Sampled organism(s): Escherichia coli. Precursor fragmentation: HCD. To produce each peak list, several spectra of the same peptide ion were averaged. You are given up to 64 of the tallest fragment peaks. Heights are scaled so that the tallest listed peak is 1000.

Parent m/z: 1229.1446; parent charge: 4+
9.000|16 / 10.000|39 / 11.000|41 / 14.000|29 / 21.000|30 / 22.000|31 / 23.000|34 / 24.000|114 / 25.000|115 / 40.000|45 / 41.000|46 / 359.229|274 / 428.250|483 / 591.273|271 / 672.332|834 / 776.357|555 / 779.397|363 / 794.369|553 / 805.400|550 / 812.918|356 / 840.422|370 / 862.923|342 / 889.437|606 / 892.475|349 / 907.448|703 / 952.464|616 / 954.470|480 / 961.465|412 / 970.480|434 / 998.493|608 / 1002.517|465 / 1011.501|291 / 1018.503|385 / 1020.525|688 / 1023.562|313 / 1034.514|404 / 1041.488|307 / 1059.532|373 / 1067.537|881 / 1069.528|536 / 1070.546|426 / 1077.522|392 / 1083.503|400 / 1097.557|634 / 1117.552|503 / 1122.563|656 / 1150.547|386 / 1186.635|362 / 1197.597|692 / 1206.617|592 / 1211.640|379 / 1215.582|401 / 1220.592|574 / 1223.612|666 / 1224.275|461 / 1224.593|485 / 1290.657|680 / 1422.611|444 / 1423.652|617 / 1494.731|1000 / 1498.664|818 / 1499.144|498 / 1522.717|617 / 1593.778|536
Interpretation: GQTAYSSVILGNVGNQLLTMQITLPADDQQKAQTTAENIINTLVIQ
Estimated probability: 0.60
Not ruled out: none close
What each peak is:
9.000|16 unassigned / 10.000|39 unassigned / 11.000|41 unassigned / 14.000|29 unassigned / 21.000|30 unassigned / 22.000|31 unassigned / 23.000|34 unassigned / 24.000|114 unassigned / 25.000|115 unassigned / 40.000|45 unassigned / 41.000|46 unassigned / 359.229|274 y3 / 428.250|483 internal NTLV / 591.273|271 unassigned / 672.332|834 unassigned / 776.357|555 b8-H2O / 779.397|363 unassigned / 794.369|553 b8 / 805.400|550 unassigned / 812.918|356 unassigned / 840.422|370 unassigned / 862.923|342 unassigned / 889.437|606 b9-H2O / 892.475|349 unassigned / 907.448|703 b9 / 952.464|616 unassigned / 954.470|480 unassigned / 961.465|412 unassigned / 970.480|434 unassigned / 998.493|608 unassigned / 1002.517|465 b10-H2O / 1011.501|291 unassigned / 1018.503|385 unassigned / 1020.525|688 b10 / 1023.562|313 unassigned / 1034.514|404 unassigned / 1041.488|307 unassigned / 1059.532|373 b11-H2O / 1067.537|881 unassigned / 1069.528|536 unassigned / 1070.546|426 unassigned / 1077.522|392 b11 / 1083.503|400 unassigned / 1097.557|634 unassigned / 1117.552|503 unassigned / 1122.563|656 unassigned / 1150.547|386 unassigned / 1186.635|362 unassigned / 1197.597|692 y22-NH3++ / 1206.617|592 unassigned / 1211.640|379 unassigned / 1215.582|401 unassigned / 1220.592|574 unassigned / 1223.612|666 unassigned / 1224.275|461 unassigned / 1224.593|485 precursor-H2O++++ / 1290.657|680 b13 / 1422.611|444 unassigned / 1423.652|617 unassigned / 1494.731|1000 unassigned / 1498.664|818 unassigned / 1499.144|498 unassigned / 1522.717|617 unassigned / 1593.778|536 unassigned